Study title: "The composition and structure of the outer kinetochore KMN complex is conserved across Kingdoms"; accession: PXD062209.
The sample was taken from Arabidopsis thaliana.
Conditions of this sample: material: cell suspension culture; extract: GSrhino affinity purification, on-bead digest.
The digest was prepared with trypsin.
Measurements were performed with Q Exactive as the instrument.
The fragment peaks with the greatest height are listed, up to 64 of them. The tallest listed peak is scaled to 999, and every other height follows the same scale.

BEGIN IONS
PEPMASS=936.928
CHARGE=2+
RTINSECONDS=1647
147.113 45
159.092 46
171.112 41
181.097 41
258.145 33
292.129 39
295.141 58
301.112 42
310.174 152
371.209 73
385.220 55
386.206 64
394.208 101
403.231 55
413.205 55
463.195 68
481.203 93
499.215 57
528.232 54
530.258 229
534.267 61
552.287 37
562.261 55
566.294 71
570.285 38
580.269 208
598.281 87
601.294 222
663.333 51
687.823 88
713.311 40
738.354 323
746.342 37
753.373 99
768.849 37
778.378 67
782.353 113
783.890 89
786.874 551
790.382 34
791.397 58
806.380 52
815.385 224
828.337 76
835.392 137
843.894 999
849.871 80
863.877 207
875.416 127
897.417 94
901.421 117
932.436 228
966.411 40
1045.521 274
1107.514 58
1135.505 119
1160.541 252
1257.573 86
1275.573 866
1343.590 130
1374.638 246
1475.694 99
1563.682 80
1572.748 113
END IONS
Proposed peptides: {"ADGGPTVDDLGHHAGYYK": "secure, 99%"}
Modified residues: none
Calculated mass: 1871.8438 Da
Intensity explained: 82%
Cleavages seen: 16 of 17
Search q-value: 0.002
Measured neutral mass: 1871.841 Da
Stretches of unproven order: G15-Y16
Marked peaks:
147.113  y1
310.174  y2
530.258  y4
601.294  y5
738.354  y6
875.416  y7
932.436  y8
1045.521  y9
1160.541  y10
1275.573  y11
1374.638  y12
687.823  y12^2+
1475.694  y13
1572.748  y14
786.874  y14^2+
815.385  y15^2+
843.894  y16^2+
901.421  y17^2+
301.112  b4
499.215  b6
598.281  b7
713.311  b8
828.337  b9
1135.505  b12
1343.590  b14
1563.682  b16
782.353  b16^2+
863.877  b17^2+
1257.573  y11-H2O
806.380  y15-H2O^2+
835.392  y16-NH3^2+
481.203  b6-H2O
580.269  b7-H2O
570.285  a7
171.112  int(LG)
292.129  int(AGY)
413.205  int(PTVD)
528.232  int(PTVDD)